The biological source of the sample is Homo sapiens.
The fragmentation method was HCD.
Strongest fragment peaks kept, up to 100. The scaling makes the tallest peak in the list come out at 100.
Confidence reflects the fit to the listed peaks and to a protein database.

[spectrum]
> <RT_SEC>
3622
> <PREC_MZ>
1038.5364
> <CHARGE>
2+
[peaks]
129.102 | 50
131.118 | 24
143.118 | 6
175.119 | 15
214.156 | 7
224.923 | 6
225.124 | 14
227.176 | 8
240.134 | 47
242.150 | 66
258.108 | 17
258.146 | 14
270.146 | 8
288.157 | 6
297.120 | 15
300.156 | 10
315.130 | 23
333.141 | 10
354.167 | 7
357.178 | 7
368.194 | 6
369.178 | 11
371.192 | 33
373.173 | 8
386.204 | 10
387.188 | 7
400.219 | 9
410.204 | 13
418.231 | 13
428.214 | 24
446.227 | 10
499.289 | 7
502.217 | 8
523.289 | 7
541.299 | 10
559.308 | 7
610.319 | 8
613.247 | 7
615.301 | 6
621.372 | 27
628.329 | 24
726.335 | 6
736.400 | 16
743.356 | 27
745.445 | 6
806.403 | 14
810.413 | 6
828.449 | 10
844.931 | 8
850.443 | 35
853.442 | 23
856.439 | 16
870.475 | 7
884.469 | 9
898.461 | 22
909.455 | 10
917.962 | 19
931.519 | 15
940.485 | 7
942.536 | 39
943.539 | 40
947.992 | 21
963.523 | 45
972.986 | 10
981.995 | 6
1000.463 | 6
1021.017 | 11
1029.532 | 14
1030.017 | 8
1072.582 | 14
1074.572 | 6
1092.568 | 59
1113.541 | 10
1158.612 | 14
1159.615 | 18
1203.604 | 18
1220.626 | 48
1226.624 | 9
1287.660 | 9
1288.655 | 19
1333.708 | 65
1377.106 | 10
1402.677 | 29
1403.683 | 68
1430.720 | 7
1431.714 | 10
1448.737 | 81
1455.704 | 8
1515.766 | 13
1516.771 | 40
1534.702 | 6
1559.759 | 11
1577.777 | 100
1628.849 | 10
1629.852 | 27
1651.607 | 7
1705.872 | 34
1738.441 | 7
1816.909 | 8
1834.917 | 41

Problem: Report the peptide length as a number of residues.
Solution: 17 residues long.

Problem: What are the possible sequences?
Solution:
1. LQEKEDLQELNDRLAVY [very high]

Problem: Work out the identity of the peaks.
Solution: y5 = 621.372, y6 = 736.400, y7 = 850.443, y8 = 963.523, y9 = 1092.568, y10 = 1220.626, y11 = 1333.708, y12 = 1448.737, y13 = 1577.777, y14 = 1705.872, y14++ = 853.442, y15 = 1834.917, y15++ = 917.962, y16++ = 981.995, b2 = 242.150, b3 = 371.192, b4 = 499.289, b5 = 628.329, b6 = 743.356, b7 = 856.439, b9 = 1113.541, b10 = 1226.624, b12 = 1455.704, b13++ = 806.403, b15++ = 898.461, b16++ = 947.992, y10-NH3 = 1203.604, y12-H2O = 1430.720, y12-NH3 = 1431.714, y13-H2O = 1559.759, y14-NH3++ = 844.931, y15-H2O = 1816.909, y15-NH3++ = 909.455, y16-H2O++ = 972.986, b2-NH3 = 225.124, b3-NH3 = 354.167, b5-H2O = 610.319, b6-NH3 = 726.335, a2 = 214.156, a7 = 828.449, p-H2O++ = 1029.532, p-NH3++ = 1030.017, int EK-H2O = 240.134, int QE = 258.108, int EK = 258.146, int DLQ = 357.178, int QEK-H2O = 368.194, int EKE-H2O = 369.178, int KED = 373.173, int QEK = 386.204, int EKE = 387.188, int EKED = 502.217

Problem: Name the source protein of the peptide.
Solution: Prelamin-A/C (LMNA, P02545), residues 29 to 45.

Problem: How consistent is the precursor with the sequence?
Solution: The theoretical value, m/z 1038.5340, yields a relative error of +2.3 ppm.